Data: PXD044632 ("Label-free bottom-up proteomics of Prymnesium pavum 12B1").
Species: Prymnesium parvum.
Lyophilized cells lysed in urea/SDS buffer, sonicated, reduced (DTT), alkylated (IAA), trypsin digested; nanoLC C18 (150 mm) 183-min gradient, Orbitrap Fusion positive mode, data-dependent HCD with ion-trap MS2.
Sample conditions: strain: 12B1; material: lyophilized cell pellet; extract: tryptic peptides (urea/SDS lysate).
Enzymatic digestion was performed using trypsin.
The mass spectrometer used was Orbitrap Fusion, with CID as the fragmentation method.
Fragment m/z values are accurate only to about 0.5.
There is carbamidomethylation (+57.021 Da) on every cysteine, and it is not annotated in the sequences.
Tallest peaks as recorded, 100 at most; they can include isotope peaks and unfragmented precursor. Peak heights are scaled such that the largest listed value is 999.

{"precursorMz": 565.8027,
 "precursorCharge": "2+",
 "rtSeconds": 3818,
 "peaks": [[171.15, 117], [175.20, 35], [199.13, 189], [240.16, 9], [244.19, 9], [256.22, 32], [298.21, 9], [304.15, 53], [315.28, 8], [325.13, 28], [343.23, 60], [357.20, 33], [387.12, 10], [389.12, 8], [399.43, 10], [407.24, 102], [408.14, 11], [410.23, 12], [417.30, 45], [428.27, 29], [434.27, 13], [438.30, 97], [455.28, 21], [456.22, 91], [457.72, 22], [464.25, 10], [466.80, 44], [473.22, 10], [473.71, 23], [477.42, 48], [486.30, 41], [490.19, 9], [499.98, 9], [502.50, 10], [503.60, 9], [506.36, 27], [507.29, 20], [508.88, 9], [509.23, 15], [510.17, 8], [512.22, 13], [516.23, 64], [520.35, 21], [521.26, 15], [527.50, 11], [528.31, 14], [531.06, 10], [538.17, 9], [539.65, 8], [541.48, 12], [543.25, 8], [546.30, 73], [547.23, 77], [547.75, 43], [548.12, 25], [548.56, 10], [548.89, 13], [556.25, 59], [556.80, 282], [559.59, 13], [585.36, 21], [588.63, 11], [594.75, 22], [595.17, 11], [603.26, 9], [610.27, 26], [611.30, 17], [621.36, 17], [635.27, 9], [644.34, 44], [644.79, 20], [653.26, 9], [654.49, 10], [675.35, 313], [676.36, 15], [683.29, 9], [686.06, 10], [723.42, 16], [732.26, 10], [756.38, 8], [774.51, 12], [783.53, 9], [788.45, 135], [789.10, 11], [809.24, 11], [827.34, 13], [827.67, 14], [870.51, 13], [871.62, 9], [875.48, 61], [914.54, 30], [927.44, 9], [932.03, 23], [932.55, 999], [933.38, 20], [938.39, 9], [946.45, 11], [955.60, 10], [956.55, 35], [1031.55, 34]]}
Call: VVGSIEELER
Confidence in the match: very strong
Molecular formula: C48H83N13O18; Calculated monoisotopic mass: 1129.5979 Da; Mass error: -6.2 ppm; Explained intensity: 68%; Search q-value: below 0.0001; Taxon: Prymnesium parvum; Measured neutral mass: 1129.591 Da; Order taken from the database: none
Peak identities:
mz,ion
171.15,a2
175.20,y1
199.13,b2
256.22,b3
304.15,y2
325.13,b4-H2O
343.23,b4
417.30,y3
428.27,a5
438.30,b5-H2O or y7++
456.22,b5
466.80,y8++
546.30,y4
556.80,precursor-H2O++
585.36,b6
675.35,y5
676.36,y5 isotope
788.45,y6
875.48,y7
914.54,y8-H2O
932.55,y8
933.38,y8 isotope
956.55,b9
1031.55,y9